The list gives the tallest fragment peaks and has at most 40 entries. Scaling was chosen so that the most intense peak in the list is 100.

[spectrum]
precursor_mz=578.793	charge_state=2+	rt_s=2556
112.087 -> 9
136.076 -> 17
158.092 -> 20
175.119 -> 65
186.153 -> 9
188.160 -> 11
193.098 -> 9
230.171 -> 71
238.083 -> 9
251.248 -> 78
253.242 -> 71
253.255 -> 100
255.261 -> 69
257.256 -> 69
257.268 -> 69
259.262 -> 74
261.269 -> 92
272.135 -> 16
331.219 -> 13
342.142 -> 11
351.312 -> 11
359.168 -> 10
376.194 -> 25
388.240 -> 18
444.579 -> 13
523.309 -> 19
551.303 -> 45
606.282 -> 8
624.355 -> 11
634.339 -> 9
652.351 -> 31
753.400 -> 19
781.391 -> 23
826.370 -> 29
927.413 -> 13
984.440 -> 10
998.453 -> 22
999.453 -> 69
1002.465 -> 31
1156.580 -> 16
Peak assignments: 175.12 -> y1, 376.19 -> y3, 606.28 -> y5, 826.37 -> y7, 331.22 -> b1, 388.24 -> b2, 551.30 -> b3, 652.35 -> b4, 781.39 -> b5, 158.09 -> y1-NH3, 272.14 -> y2-NH3, 359.17 -> y3-NH3, 634.34 -> b4-H2O, 523.31 -> a3, 624.36 -> a4, 753.40 -> a5, 1156.58 -> prec, 112.09 -> imm(R-NH3), 136.08 -> imm(Y), 230.17 -> tag ion
Rank 1: (tmt)-TGYTESNR (high)
Monoisotopic mass: 1155.5723 Da
Backbone bonds with an ion: 6 of 7
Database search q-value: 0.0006
Measured neutral mass: 1155.571 Da
Order not shown by the fragments: S6-N7

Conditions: Taxon: Mytilus galloprovincialis. Sample details: material: oocytes; multiplexed conditions: seawater control, DMSO 1.5 M, ethylene glycol 1.5 M, each cryoprotectant with flash freezing or monitored slow freezing; fraction: 2. Enzyme used for proteolysis: trypsin. Recorded on LTQ Orbitrap Elite.